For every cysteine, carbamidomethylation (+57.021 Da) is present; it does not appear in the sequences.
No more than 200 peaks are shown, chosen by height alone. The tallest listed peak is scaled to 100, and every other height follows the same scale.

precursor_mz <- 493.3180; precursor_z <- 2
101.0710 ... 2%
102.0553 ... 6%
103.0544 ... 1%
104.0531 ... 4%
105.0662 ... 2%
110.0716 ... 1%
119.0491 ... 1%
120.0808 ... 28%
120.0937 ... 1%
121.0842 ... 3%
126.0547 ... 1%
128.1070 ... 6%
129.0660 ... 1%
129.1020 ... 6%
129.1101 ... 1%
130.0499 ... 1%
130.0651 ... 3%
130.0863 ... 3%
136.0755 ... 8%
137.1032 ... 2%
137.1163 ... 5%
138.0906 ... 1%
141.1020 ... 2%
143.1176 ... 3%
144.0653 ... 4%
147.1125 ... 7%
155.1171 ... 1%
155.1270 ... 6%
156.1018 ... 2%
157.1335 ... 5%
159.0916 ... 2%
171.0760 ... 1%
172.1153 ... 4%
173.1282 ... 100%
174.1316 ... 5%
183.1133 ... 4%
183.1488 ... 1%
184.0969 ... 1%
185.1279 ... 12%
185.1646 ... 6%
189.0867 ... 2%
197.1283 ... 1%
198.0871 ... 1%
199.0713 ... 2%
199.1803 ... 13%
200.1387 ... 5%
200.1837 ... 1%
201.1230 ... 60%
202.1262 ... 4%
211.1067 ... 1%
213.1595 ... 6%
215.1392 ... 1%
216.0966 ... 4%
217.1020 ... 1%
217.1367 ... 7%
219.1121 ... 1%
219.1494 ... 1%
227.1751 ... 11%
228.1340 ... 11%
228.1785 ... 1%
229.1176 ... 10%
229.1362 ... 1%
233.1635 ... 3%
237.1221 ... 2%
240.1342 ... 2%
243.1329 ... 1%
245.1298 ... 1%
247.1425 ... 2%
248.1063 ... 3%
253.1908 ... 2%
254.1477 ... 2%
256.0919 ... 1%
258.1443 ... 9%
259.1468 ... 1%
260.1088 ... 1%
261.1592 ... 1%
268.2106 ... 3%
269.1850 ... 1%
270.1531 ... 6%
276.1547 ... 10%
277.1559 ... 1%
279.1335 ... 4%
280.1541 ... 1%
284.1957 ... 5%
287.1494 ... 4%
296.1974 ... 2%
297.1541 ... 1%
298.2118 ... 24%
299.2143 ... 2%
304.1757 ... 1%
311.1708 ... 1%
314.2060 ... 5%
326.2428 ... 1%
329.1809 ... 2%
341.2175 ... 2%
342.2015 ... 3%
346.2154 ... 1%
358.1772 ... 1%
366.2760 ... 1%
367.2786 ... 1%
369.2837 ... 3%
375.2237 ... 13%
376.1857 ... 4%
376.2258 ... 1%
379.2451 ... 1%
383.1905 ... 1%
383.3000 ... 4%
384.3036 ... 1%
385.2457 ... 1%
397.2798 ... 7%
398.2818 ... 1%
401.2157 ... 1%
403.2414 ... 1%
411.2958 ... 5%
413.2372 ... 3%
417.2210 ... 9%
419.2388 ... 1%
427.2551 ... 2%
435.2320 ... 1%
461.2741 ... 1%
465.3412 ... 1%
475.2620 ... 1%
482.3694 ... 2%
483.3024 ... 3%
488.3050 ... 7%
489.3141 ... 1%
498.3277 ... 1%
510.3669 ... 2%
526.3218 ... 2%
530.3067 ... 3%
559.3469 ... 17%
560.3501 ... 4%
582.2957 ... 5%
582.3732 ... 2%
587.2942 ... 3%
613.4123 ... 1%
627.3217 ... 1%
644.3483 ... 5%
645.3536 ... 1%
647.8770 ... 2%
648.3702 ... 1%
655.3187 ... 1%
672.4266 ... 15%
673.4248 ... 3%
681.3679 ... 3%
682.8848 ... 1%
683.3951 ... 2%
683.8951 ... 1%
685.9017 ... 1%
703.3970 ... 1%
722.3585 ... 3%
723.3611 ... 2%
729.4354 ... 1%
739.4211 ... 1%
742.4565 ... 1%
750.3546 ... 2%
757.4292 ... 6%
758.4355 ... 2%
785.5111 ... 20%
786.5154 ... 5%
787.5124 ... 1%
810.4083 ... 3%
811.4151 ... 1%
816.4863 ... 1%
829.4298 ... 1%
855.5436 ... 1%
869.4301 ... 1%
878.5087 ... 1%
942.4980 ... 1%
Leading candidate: SILLALVEK (prob. 99%)
Modified residues: none
Error: -0.5 ppm
Matched intensity: 61%
Bond coverage: 7 of 8
Protein match: Myb/SANT-like DNA-binding domain-containing protein 3 (MSANTD3, Q96H12)
Precursor neutral mass: 984.621 Da
Assignments: 173.1282 -> a2 | 201.1230 -> b2 | 298.2118 -> internal LLA | 785.5111 -> y7 | 559.3469 -> y5 | 672.4266 -> y6 | 375.2237 -> y3 | 199.1803 -> internal IL-CO | 185.1279 -> internal LA | 227.1751 -> internal IL | 229.1176 -> internal VE | 276.1547 -> y2 | 258.1443 -> y2-H2O | 397.2798 -> internal LALV | 147.1125 -> y1 | 488.3050 -> y4 | 213.1595 -> internal LV | 185.1646 -> internal LV-CO | 102.0553 -> Imm-E | 129.1020 -> y1-H2O | 411.2958 -> internal ILLA | 174.1316 -> a2 isotope | 157.1335 -> internal LA-CO | 786.5154 -> y7 isotope | 314.2060 -> b3 | 284.1957 -> internal ALV | 183.1133 -> b2-H2O | 202.1262 -> b2 isotope | 560.3501 -> y5 isotope | 130.0863 -> y1-NH3 | 673.4248 -> y6 isotope | 413.2372 -> internal ALVE | 342.2015 -> internal LVE | 299.2143 -> internal LLA isotope | 296.1974 -> b3-H2O | 200.1837 -> internal IL-CO isotope | 228.1785 -> internal IL isotope | 211.1067 -> internal VE-H2O | 398.2818 -> internal LALV isotope | 376.2258 -> y3 isotope | 277.1559 -> y2 isotope | 498.3277 -> b5 | 787.5124 -> y7 2nd isotope | 259.1468 -> y2-H2O isotope

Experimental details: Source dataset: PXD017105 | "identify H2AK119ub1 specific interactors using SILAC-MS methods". Organism of origin: Homo sapiens. Experimental condition: strain: HEK293T; material: nuclear extract pull-down; extract: mononucleosome pull-down, in-gel digest; bait: H2AK119ub1 mononucleosome and unmodified H2A mononucleosome mixed. Proteins were subjected to digestion with trypsin. Instrument: Q Exactive; fragmentation: HCD.